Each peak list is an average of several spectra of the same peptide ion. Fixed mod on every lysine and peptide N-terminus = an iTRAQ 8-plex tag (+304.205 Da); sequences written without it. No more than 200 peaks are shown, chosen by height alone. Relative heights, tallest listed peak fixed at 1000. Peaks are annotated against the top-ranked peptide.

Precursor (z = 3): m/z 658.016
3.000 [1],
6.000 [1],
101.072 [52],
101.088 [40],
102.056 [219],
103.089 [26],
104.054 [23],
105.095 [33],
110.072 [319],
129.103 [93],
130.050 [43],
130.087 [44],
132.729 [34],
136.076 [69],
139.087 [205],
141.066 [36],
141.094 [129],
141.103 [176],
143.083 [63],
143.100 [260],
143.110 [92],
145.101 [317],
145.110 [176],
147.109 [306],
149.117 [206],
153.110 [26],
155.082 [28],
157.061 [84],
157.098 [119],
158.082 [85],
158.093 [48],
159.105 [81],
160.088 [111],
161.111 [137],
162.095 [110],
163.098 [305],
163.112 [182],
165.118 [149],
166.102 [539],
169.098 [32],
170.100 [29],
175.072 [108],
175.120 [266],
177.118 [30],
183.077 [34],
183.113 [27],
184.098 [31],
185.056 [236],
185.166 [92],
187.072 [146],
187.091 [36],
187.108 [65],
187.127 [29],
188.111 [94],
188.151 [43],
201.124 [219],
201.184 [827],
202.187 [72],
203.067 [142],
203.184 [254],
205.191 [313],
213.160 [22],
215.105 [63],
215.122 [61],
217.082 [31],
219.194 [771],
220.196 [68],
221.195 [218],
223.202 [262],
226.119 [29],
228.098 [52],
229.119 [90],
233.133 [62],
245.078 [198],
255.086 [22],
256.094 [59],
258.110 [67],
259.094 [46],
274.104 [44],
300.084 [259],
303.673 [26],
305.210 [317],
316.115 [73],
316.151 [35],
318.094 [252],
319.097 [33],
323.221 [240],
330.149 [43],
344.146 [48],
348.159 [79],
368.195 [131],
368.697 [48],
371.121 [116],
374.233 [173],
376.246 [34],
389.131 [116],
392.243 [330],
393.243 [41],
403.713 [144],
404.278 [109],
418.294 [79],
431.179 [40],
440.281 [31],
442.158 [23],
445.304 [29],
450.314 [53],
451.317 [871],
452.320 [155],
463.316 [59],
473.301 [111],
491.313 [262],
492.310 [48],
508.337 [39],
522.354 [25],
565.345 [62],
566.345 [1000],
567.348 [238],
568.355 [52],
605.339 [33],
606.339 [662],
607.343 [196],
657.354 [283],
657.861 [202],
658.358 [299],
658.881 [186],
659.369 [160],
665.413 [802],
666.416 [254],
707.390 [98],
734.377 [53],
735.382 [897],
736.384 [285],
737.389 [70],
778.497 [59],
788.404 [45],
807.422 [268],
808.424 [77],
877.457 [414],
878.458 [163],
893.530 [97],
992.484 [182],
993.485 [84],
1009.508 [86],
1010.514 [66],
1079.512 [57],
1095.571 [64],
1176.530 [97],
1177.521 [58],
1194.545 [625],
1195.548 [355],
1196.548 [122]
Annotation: 102.056 immonium E | 256.094 AN(deam)S-H2O internal | 258.110 AAN(deam) internal | 274.104 AN(deam)S internal | 300.084 N(deam)SD-H2O internal | 305.210 intact tag | 316.115 DEA internal | 316.151 SDI internal | 318.094 N(deam)SD internal | 319.097 N(deam)SD internal isotope | 344.146 VDE internal | 389.131 AN(deam)SD internal | 392.243 b1 | 393.243 b1 isotope | 431.179 N(deam)SDI internal | 451.317 y1 | 452.320 y1 isotope | 463.316 a2 | 473.301 b2-H2O | 491.313 b2 | 492.310 b2 isotope | 566.345 y2 | 567.348 y2 isotope | 568.355 y2 2nd isotope | 606.339 b3 | 607.343 b3 isotope | 665.413 y3 | 666.416 y3 isotope | 707.390 a4 | 735.382 b4 | 736.384 b4 isotope | 737.389 b4 2nd isotope | 778.497 y4 | 788.404 b5-H2O | 877.457 b6 | 878.458 b6 isotope | 893.530 y5 | 992.484 b7 | 993.485 b7 isotope | 1079.512 b8 | 1176.530 b9-H2O | 1177.521 b9-H2O isotope | 1194.545 b9 | 1195.548 b9 isotope | 1196.548 b9 2nd isotope
Best hit: SVDEAAN(deam)SDIVDK (very high)
Share of listed intensity explained: 44%
Organism: Escherichia coli
Order not fixed by the main ion series: none

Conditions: Taxonomy: Escherichia coli. Note that fragmentation was by HCD.